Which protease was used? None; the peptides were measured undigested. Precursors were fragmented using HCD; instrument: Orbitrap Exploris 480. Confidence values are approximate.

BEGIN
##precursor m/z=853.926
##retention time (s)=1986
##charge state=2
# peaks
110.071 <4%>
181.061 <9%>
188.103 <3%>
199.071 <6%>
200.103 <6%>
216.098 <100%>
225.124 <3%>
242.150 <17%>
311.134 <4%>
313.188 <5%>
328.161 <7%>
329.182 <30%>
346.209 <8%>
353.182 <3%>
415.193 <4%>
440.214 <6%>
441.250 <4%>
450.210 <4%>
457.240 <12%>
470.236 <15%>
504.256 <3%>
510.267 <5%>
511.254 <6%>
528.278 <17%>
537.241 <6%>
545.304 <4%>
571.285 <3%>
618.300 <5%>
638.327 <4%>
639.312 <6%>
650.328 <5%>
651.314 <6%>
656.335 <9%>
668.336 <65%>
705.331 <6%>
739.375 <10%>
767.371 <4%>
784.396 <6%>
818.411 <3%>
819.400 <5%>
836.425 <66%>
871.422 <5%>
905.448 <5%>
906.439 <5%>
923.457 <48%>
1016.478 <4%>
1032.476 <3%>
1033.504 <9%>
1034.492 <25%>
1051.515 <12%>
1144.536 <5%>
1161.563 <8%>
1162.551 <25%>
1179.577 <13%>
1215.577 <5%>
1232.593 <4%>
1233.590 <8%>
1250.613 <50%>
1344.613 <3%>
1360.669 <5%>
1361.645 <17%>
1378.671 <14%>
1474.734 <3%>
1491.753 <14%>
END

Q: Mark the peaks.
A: {"y4": 470.236, "y5 +T": 571.285, "y6 +P": 668.336, "y7 +A": 739.375, "y8 +P": 836.425, "y9 +S": 923.457, "y10 +Q": 1051.515, "y11 +Q": 1179.577, "y12 +A": 1250.613, "y13 +Q": 1378.671, "y14 +L": 1491.753, "b2 +SQ": 216.098, "b3 +L": 329.182, "b4 +Q": 457.240, "b5 +A": 528.278, "b6 +Q": 656.335, "b7 +Q": 784.396, "b8 +S": 871.422, "y6-H2O": 650.328, "y6-NH3": 651.314, "y8-H2O": 818.411, "y8-NH3": 819.400, "y9-H2O": 905.448, "y9-NH3": 906.439, "y10-H2O": 1033.504, "y10-NH3": 1034.492, "y11-H2O": 1161.563, "y11-NH3": 1162.551, "y12-H2O": 1232.593, "y12-NH3": 1233.590, "y13-H2O": 1360.669, "y13-NH3": 1361.645, "y14-NH3": 1474.734, "b2-NH3": 199.071, "b4-NH3": 440.214, "b5-H2O": 510.267, "b5-NH3": 511.254, "b6-H2O": 638.327, "b6-NH3": 639.312, "b7-NH3": 767.371, "a2": 188.103, "internal-QA": 200.103, "internal-QL": 242.150, "internal-LQA": 313.188, "internal-QAQ": 328.161, "internal-SPAP": 353.182, "internal-AQQS": 415.193, "internal-PTHN": 450.210, "internal-PAPTH": 504.256, "internal-PTHNS": 537.241, "internal-PAPTHN": 618.300, "imm. H": 110.071}

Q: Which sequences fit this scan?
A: SQLQAQQSPAPTHNSL
Est. probability: 99%

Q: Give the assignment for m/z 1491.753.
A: It is y14 at m/z 1491.753: the last 14 residues (LQAQQSPAPTHNSL), charge 1+.

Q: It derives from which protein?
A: Fatty acid synthase (FASN, P49327, Homo sapiens), residues 2319 to 2334.

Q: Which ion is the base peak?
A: The ion at m/z 216.098 is b2, corresponding to the first 2 residues (SQ), charge 1+.